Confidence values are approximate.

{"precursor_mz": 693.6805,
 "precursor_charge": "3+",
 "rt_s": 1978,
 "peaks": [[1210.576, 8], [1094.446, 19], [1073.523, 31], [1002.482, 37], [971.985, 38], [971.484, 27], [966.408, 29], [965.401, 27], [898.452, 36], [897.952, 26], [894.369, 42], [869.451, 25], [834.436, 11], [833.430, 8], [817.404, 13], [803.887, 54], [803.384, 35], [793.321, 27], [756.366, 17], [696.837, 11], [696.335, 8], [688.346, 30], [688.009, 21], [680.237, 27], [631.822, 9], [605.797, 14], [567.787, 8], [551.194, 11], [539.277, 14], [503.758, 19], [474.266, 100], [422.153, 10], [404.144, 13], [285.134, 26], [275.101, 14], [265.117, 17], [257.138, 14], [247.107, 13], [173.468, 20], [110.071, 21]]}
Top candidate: HFETLQLHAGQEVDPTTR (confidence 99%)
Modifications: none
Chemical formula: C90H139N27O30
Monoisotopic mass: 2078.0181 Da
Precursor mass error: +0.7 ppm
Explained intensity: 70%
Bond coverage: 11 of 17
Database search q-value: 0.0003
Source protein: O-acetylhomoserine aminocarboxypropyltransferase (met17, B6K2Z3)
Protein's organism: Schizosaccharomyces japonicus
Order not shown by the fragments: T4-Q6, V13-D14, P15-R18
Labelled peaks:
* 474.266 = y(4)
* 803.887 = b(14)++ isotope
* 971.985 = y(17)++ isotope
* 1002.482 = y(9)
* 898.452 = y(16)++ isotope
* 803.384 = b(14)++
* 1073.523 = y(10)
* 688.346 = prec-NH3+++ isotope
* 971.484 = y(17)++
* 285.134 = b(2)
* 897.952 = y(16)++
* 869.451 = b(7)
* 688.009 = prec-NH3+++
* 110.071 = immonium H
* 503.758 = b(8)++
* 756.366 = b(6)
* 257.138 = a(2)
* 539.277 = b(9)++
* 605.797 = y(11)++
* 817.404 = y(7)
* 696.837 = b(12)++ isotope
* 631.822 = b(11)++
* 833.430 = y(15)++
* 696.335 = b(12)++
* 1210.576 = y(11)
* 567.787 = b(10)++

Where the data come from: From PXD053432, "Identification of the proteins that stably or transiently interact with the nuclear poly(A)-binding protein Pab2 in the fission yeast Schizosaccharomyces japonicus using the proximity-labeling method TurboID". Origin (species): Schizosaccharomyces japonicus. The peptides come from proteins digested with trypsin. Mass spectrometer Orbitrap Fusion, fragmentation HCD.